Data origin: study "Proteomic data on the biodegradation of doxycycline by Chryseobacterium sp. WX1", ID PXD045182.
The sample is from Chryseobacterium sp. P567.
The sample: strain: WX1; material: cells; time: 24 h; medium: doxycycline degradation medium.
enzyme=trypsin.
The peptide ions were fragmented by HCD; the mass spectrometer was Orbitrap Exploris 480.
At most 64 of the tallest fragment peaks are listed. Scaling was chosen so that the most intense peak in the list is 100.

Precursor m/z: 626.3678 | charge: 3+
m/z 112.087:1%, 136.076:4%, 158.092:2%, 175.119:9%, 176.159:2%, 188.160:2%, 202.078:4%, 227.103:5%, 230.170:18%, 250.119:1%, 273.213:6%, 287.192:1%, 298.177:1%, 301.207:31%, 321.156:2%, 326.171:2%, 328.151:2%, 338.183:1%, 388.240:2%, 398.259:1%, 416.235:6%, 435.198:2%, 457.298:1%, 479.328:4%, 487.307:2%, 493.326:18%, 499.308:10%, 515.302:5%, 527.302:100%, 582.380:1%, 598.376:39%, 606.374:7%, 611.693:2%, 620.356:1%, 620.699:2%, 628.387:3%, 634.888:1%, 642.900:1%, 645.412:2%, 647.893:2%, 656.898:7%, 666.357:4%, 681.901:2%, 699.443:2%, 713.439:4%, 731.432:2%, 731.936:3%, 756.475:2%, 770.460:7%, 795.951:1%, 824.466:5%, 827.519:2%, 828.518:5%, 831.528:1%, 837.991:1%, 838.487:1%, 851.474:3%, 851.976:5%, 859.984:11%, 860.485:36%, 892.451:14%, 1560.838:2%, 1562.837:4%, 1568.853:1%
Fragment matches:
112.087,immonium R-NH3
136.076,immonium Y
158.092,y1-NH3
175.119,y1
230.170,tag ion
287.192,b1
321.156,y2-NH3
328.151,internal PET
338.183,y2
388.240,a2
416.235,b2
435.198,y3-NH3
487.307,a3
493.326,b5^2+
515.302,b3
606.374,b7^2+
628.387,b4
647.893,b8-H2O^2+
656.898,b8^2+
666.357,y5
681.901,y9^2+
713.439,b9^2+
731.432,y10^2+
731.936,y10^2+ 13C
770.460,b10^2+
795.951,y11^2+
892.451,y7
Proposed peptide: (tmt)-GEVLK(tmt)PETINYR 99%
Modifications: a TMT 6/10/11-plex tag on the N-terminus and a TMT 6/10/11-plex tag on K5
Molecular formula: C79[13C]8H143N19[15N]2O24
Mass error: -0.4 ppm
Neutral mass: 1876.082 Da
Residues the ladder does not order: P6-E7